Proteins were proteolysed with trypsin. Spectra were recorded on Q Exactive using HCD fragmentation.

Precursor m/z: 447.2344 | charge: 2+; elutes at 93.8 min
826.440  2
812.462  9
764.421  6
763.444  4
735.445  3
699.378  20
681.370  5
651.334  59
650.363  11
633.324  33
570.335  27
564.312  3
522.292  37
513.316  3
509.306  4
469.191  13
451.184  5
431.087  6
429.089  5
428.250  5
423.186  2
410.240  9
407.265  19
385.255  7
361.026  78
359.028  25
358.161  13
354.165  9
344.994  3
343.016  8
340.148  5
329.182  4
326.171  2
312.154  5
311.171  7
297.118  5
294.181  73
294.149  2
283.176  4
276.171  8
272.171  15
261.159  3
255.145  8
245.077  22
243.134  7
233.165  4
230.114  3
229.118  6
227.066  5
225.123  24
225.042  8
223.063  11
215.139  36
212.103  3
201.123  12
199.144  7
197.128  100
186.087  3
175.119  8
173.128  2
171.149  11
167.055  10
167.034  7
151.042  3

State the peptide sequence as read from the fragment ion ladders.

For the precursor at m/z 447.2344 in charge state 2+, the neutral mass is 892.454 Da.

y-ion ladder, read starting at the C-terminus, from H2O plus a proton (19.018):
y2 294.181: +275.163 = a gap that could be F + K
y3 407.265: +113.084 = L/I
y4 522.292: +115.027 = D
y5 651.334: +129.042 = E
y6 764.421: +113.087 = L/I
Taking the last y ion from MH+ leaves 129.04 = E

Partial sequence: ELEDL(275.163 Da). Mass does not tell L from I, so L stands for either.

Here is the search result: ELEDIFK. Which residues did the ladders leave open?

275.163: FK, 275.163 by calculation
Calculated mass 892.454 Da; observed 892.454 Da.

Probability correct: 99%
Assigned peaks:
294.18  y(2)
407.27  y(3)
522.29  y(4)
651.33  y(5)
326.17  y(5)^2
764.42  y(6)
243.13  b(2)
276.17  y(2)-H2O
633.32  y(5)-H2O
225.12  b(2)-H2O
354.17  b(3)-H2O
469.19  b(4)-H2O
215.14  a(2)
340.15  int. LED-H2O
358.16  int. LED
Apparently also in the isolation window: VVAGTVLEGQIPR/3 at m/z 446.93, with y(1) 175.12, b(2) 199.14, y(2) 272.17, y(3) 385.26, b(5) 428.25, y(4) 513.32, y(5) 570.34, y(6) 699.38, y(7) 812.46